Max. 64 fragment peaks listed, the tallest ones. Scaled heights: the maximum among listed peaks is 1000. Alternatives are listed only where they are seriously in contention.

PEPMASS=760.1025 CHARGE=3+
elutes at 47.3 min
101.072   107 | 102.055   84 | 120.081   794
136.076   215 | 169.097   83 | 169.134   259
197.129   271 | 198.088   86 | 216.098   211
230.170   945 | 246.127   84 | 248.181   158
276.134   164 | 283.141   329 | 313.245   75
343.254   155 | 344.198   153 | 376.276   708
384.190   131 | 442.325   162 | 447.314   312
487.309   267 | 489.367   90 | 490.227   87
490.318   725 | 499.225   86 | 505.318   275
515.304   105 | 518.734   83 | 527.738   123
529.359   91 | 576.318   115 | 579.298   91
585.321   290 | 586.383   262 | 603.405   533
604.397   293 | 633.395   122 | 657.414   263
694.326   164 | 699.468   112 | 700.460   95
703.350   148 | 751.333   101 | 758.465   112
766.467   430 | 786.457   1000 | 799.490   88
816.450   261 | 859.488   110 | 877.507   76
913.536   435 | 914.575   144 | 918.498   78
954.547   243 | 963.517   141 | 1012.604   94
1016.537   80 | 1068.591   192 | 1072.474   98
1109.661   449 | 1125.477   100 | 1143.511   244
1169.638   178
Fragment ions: 786.457 b5, 230.170 tag ion, 120.081 imm. F, 490.318 y2, 376.276 y1, 603.405 y3, 1109.661 y7, 913.536 y5, 766.467 y4, 283.141 int(PAN), 197.129 int(PV), 657.414 b4, 169.134 int(PV-CO), 954.547 b7, 136.076 imm. Y, 216.098 int(SQ), 1068.591 b8, 1169.638 b9, 442.325 b2, 343.254 b1, 344.198 int(PVF), 384.190 int(PANT), 758.465 a5, 101.072 imm. Q, 1012.604 y6, 529.359 b3, 198.088 int(SQ-H2O), 102.055 imm. E, 169.097 int(PA)
Rank 1: [TMT6plex]-IVSQEPANTPVFYLNK[TMT6plex], almost certain, 99%
Modifications: a TMT 6/10/11-plex tag on the N-terminus and a TMT 6/10/11-plex tag on K16
Formula: C100[13C]8H170N22[15N]2O29
Error: +3.6 ppm
Matched intensity: 65%
Bond coverage: 14 of 15
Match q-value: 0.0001
Source protein: Desmoglein 2 (Dsg2, A0A8I6AG90)
Taxon: Rattus norvegicus
Measured neutral mass: 2277.286 Da

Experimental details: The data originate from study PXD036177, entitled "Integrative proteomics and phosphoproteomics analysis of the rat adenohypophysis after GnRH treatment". The biological material was derived from Rattus norvegicus. The study asks how gonadotropin-releasing hormone (GnRH) stimulation changes protein abundance and protein phosphorylation in the rat adenohypophysis, in relation to FSH synthesis and secretion. Male rats received a GnRH analog (gonadorelin) or served as negative controls, three pooled replicates per group. Samples were TMT-labelled, combined, fractionated by high-pH HPLC and analysed for the proteome and an IMAC-enriched phosphoproteome. Digestion of the proteins employed trypsin. The spectra come from Q Exactive HF, and fragmentation was by HCD.